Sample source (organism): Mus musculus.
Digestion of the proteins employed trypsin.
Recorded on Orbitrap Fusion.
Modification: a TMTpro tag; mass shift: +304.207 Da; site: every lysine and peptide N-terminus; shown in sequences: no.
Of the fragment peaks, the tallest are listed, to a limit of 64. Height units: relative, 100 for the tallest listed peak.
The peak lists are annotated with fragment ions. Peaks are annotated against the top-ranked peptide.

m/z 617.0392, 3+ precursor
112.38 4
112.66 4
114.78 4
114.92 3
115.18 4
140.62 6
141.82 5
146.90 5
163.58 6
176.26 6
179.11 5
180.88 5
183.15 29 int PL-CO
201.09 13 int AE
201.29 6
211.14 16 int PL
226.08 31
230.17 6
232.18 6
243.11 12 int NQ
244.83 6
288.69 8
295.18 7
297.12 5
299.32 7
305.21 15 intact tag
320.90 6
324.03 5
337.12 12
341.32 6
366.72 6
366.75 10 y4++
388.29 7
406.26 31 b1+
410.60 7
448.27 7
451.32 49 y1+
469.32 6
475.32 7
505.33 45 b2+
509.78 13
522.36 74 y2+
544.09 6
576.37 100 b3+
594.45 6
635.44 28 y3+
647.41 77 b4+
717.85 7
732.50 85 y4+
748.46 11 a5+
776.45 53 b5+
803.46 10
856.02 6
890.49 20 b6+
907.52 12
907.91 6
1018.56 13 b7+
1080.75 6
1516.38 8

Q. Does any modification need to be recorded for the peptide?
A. No, there is none to report.

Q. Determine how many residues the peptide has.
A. It contains 12 residues.

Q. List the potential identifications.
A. TVAAENQVPLAK (0.99)

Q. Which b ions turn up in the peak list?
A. b1, b2, b3, b4, b5, b6 and b7.

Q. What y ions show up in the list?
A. y1, y2, y3 and y4.